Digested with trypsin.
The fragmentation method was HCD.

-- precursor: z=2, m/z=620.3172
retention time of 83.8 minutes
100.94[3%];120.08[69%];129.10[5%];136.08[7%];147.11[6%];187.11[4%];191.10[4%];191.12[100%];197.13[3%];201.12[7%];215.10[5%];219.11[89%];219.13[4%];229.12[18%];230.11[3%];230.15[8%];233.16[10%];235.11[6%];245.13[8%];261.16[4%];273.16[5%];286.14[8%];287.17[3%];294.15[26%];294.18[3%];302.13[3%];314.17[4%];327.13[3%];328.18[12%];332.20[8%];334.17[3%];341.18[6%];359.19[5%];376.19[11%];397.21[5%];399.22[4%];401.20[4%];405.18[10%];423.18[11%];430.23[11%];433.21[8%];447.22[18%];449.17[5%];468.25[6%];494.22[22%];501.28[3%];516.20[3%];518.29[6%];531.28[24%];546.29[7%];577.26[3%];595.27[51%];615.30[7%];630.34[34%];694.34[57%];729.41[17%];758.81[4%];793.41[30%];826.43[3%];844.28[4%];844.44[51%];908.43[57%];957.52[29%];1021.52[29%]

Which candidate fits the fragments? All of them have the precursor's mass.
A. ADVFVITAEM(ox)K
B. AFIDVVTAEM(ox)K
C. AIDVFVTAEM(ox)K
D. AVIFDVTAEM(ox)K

The answer is B, AFIDVVTAEM(ox)K. b and y ions matched to peaks: 7 for A, 14 for B, 8 for C and 7 for D.

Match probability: 99%
Fragment ions: 147.11 [y1]; 294.15 [y2]; 423.18 [y3]; 494.22 [y4]; 595.27 [y5]; 694.34 [y6]; 793.41 [y7]; 397.21 [y7++]; 908.43 [y8]; 1021.52 [y9]; 219.11 [b2]; 332.20 [b3]; 447.22 [b4]; 546.29 [b5]; 129.10 [y1-H2O]; 230.15 [y2-CH4SO]; 359.19 [y3-CH4SO]; 405.18 [y3-H2O]; 430.23 [y4-CH4SO]; 531.28 [y5-CH4SO]; 577.26 [y5-H2O]; 630.34 [y6-CH4SO]; 729.41 [y7-CH4SO]; 844.44 [y8-CH4SO]; 957.52 [y9-CH4SO]; 191.12 [a2]; 518.29 [a5]; 187.11 [internal-DV-CO]; 201.12 [internal-VT]; 215.10 [internal-DV]; 229.12 [internal-ID]; 233.16 [internal-FI-CO]; 261.16 [internal-FI]; 302.13 [internal-TAE]; 314.17 [internal-DVV]; 328.18 [internal-IDV]; 376.19 [internal-FID]; 401.20 [internal-VTAE]; 449.17 [internal-TAEM(ox)]; 120.08 [imm. F]